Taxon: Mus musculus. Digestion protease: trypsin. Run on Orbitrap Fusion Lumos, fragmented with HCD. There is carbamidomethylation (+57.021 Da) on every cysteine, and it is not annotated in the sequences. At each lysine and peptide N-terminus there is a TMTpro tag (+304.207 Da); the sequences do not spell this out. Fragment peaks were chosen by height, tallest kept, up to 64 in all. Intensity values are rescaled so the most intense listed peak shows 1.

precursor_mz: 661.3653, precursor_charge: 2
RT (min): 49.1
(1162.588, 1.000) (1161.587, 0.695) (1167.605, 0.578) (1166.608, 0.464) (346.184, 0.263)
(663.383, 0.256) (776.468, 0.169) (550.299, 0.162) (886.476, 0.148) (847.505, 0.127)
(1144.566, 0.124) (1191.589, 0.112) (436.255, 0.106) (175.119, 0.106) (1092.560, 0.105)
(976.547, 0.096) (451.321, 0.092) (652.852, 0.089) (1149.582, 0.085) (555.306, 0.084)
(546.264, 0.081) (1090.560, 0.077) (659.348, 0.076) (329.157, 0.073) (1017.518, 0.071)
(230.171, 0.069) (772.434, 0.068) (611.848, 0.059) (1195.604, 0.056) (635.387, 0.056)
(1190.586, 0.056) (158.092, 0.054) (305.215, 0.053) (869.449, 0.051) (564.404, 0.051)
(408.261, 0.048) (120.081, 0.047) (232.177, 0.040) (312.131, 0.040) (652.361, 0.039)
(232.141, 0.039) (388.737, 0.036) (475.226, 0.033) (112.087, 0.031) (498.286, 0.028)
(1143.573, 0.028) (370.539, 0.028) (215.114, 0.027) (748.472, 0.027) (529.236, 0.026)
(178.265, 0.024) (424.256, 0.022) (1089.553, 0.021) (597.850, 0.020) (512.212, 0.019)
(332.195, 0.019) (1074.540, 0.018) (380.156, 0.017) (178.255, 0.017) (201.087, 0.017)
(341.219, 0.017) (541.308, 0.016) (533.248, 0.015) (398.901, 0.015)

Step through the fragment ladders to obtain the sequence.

From precursor m/z 661.3653 and charge 2+, the neutral mass comes to 1320.716 Da.

y series, reading in from the C-terminus, initial value water plus a proton (19.018):
y1 175.119: +156.101 = R
y2 232.141: +57.022 = G
y3 346.184: +114.043 = N
y4 475.226: +129.042 = E
y5 546.264: +71.038 = A
y6 659.348: +113.084 = L/I
y7 772.434: +113.086 = L/I
y8 886.476: +114.042 = N
From the final y ion to the whole peptide (MH+): 435.25 = M with the terminal +304.21

b ladder from the N-terminus, baseline proton = 1.007:
b1 436.255: +435.248 = M with the terminal +304.21
b2 550.299: +114.044 = N
b3 663.383: +113.084 = L/I
b4 776.468: +113.085 = L/I
b5 847.505: +71.037 = A
b6 976.547: +129.042 = E
From the last b ion up to MH+ less water: 327.17 = a gap, left open

The spectrum matches MNLLAENGR, whose calculated mass is 1320.714 Da. The ladders do not distinguish L from I.

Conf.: 99%
Ions assigned: 112.087 [immonium R-NH3]; 158.092 [y1-NH3]; 175.119 [y1]; 215.114 [y2-NH3]; 232.141 [y2]; 305.215 [intact tag]; 329.157 [y3-NH3]; 341.219 [internal NLL]; 346.184 [y3]; 408.261 [a1]; 436.255 [b1]; 475.226 [y4]; 529.236 [y5-NH3]; 546.264 [y5]; 550.299 [b2]; 635.387 [a3]; 652.361 [precursor-H2O++]; 652.852 [precursor-NH3++]; 659.348 [y6]; 663.383 [b3]; 748.472 [a4]; 772.434 [y7]; 776.468 [b4]; 847.505 [b5]; 869.449 [y8-NH3]; 886.476 [y8]; 976.547 [b6]